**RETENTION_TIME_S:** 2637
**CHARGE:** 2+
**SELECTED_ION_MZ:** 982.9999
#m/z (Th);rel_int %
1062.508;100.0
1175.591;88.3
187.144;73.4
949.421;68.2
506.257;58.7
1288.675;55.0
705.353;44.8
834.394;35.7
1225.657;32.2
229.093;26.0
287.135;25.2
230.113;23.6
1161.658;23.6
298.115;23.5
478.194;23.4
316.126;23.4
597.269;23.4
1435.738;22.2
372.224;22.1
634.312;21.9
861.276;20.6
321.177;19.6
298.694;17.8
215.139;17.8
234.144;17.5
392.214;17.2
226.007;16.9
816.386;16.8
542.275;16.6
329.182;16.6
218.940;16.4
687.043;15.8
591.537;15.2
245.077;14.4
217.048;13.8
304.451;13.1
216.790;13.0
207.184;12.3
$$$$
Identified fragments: {"187.144": "a2", "215.139": "b2", "229.093": "int NN", "234.144": "y2", "245.077": "int DE", "298.115": "int NNS-H2O", "316.126": "int NNS", "321.177": "y3", "329.182": "b3", "392.214": "y4", "506.257": "y5", "634.312": "y6", "705.353": "y7", "816.386": "y8-H2O", "834.394": "y8", "949.421": "y9", "1062.508": "y10", "1175.591": "y11", "1288.675": "y12", "1435.738": "y13"}
Sequence: TLNNSFIILDEAQNASSK
Reliability: secure, 99%
Runners-up: n/a
PTMs: none; Chemical formula: C84H137N23O31; Calculated monoisotopic mass: 1963.9851 Da; Error: +0.1 ppm; Matched intensity: 69%; Cleavages seen: 14 of 17; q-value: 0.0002; Taxon: Chlorobaculum tepidum; Observed mass: 1963.985 Da

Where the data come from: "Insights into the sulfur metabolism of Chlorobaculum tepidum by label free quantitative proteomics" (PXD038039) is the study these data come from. Organism(s): Chlorobaculum tepidum TLS. Sample conditions: material: extracellular sulfur globules; time: 20 hours post incubation. Peptides were generated by digestion with trypsin. Fragmentation type: HCD.